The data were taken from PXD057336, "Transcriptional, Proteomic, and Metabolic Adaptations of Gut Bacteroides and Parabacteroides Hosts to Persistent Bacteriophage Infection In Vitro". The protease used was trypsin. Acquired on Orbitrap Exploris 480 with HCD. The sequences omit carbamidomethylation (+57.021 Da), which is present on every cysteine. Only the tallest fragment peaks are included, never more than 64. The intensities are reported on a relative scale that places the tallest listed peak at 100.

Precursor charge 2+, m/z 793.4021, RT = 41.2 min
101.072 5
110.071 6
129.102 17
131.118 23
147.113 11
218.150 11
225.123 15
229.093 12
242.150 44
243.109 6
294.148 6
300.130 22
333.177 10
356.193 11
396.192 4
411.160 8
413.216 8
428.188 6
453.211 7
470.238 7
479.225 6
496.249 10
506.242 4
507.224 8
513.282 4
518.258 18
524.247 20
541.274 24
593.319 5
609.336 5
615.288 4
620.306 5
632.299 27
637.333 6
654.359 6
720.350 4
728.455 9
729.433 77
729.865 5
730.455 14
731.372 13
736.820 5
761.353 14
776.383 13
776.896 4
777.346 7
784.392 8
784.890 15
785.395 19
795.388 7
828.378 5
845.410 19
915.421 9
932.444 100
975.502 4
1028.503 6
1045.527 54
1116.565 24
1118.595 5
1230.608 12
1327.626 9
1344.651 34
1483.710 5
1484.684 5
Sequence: LQNNAISNVNGQDAK
Estimated confidence: 99%
Mods: none; Elemental formula: C64H108N22O25; Theoretical neutral mass: 1584.7856 Da; Backbone bonds with an ion: 12 of 14; Precursor neutral mass: 1584.790 Da
Assigned peaks: y(9) (932.444), y(10) (1045.527), b(2) (242.150), y(13) (1344.651), y(6) (632.299), y(11) (1116.565), b(5) (541.274), int NNA (300.130), b(5)-NH3 (524.247), p-NH3(2+)+i (785.395), y(8) (845.410), y(5) (518.258), y(1)-H2O (129.102), b(2)-NH3 (225.123), p-NH3(2+) (784.890), y(7) (731.372), y(12) (1230.608), int NN (229.093), y(1) (147.113), y(2) (218.150), b(3) (356.193), y(3) (333.177), y(9)-NH3 (915.421), y(13)-NH3 (1327.626), p-H2O(2+) (784.392), int NNAI (413.216), b(4)-NH3 (453.211), b(4) (470.238), int QNNA (428.188), b(6) (654.359), int QN (243.109), b(6)-NH3 (637.333), y(10)-NH3 (1028.503), y(8)-NH3 (828.378), imm Q (101.072)